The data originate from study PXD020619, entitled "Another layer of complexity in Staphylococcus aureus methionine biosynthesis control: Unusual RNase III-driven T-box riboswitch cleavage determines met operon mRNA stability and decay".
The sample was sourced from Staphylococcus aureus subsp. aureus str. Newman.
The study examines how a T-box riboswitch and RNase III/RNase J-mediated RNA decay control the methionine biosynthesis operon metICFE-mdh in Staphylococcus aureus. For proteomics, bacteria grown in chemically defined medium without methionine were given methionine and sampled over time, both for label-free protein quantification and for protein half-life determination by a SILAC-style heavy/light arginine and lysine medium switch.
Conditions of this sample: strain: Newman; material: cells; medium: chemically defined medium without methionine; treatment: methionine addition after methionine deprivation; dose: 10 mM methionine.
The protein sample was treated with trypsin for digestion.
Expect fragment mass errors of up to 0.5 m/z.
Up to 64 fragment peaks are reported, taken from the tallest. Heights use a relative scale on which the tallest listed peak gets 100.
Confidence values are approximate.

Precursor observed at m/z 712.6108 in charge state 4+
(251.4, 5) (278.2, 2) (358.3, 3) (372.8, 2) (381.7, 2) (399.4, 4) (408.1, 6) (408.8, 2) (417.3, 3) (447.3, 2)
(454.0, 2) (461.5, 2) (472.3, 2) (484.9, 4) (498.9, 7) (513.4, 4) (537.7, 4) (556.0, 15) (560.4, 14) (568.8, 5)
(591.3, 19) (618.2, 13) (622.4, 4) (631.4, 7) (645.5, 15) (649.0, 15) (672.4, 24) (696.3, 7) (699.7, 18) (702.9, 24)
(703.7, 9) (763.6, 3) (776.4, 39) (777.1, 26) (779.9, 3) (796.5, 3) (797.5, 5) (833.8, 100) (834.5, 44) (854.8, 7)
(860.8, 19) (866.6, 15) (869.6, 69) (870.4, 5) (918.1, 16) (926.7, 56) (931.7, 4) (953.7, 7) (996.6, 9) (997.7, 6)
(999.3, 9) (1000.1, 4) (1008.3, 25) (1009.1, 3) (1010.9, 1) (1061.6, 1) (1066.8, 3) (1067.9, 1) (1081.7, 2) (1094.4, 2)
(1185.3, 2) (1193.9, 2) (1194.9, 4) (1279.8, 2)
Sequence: LHPLVTTAYNADFDGDQMAVHVPLSK(+8) [confident, 99%]
Modifications: a heavy SILAC label on K26
Formula: C121[13C]6H195N31[15N]2O39S
Calculated monoisotopic mass: 2846.4153 Da
Mass error: -0.4 ppm
Backbone bonds with an ion: 10 of 25
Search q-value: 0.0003
Precursor neutral mass: 2846.414 Da
Order taken from the database: L1-L4, G15-K26
Annotated peaks: 381.7 = b7++, 417.3 = b8++, 461.5 = b4+, 498.9 = b9++, 556.0 = b10++, 560.4 = b5+, 591.3 = b11++, 618.2 = y17+++, 645.5 = y12++, 649.0 = b12++, 672.4 = y18+++, 702.9 = y13++, 776.4 = y14++, 779.9 = b14++, 833.8 = y15++, 869.6 = y16++, 926.7 = y17++, 996.6 = b9+, 997.7 = b9+ iso1, 999.3 = y18-H2O++, 1008.3 = y18++